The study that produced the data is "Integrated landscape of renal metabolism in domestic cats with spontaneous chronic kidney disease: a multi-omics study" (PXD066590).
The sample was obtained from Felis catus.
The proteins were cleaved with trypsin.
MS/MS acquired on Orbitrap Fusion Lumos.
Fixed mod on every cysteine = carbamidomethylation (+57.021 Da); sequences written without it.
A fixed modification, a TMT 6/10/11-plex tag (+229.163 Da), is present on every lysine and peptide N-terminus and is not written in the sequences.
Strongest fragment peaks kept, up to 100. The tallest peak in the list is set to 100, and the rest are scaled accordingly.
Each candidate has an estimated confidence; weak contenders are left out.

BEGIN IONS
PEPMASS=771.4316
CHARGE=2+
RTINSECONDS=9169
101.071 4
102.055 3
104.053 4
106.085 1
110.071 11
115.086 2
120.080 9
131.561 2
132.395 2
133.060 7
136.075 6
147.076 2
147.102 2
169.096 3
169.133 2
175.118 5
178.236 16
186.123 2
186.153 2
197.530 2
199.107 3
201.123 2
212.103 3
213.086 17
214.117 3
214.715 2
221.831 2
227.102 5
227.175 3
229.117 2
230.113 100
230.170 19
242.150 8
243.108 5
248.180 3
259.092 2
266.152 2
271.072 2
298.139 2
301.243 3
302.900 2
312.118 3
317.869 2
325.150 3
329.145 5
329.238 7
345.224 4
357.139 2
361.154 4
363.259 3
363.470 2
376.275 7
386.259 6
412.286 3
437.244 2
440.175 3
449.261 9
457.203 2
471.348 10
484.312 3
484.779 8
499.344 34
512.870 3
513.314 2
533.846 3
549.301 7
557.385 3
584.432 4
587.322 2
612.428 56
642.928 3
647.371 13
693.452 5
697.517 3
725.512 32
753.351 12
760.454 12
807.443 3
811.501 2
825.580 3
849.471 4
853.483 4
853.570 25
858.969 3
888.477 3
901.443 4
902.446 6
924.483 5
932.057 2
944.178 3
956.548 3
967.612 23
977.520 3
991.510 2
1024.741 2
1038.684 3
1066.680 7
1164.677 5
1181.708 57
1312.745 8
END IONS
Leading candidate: VGLILQNVDMPN (0.99)
Modifications: only the fixed ones
Molecular formula: C65[13C]4H117N16[15N]O20S
Calculated mass: 1540.8486 Da
Intensity explained: 64%
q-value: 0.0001
Neutral mass: 1540.849 Da
Order taken from the database: none
Identified fragments: y1 at 133.060, y2 at 230.113, y3 at 361.154, b1 at 329.238, b2 at 386.259, b3 at 499.344, b4 at 612.428, b5 at 725.512, b6 at 853.570, b7 at 967.612, b8 at 1066.680, b9 at 1181.708, b10 at 1312.745, y2-H2O at 212.103, y2-NH3 at 213.086, b9-NH3 at 1164.677, a1 at 301.243, a3 at 471.348, a4 at 584.432, a5 at 697.517, a6 at 825.580, a8 at 1038.684, int. NV-CO at 186.123, int. NV at 214.117, int. LI at 227.175, int. LQ at 242.150, int. QN at 243.108, int. NVD at 329.145, int. QNVD at 457.203, imm Q at 101.071, imm M at 104.053, cleaved tag at 230.170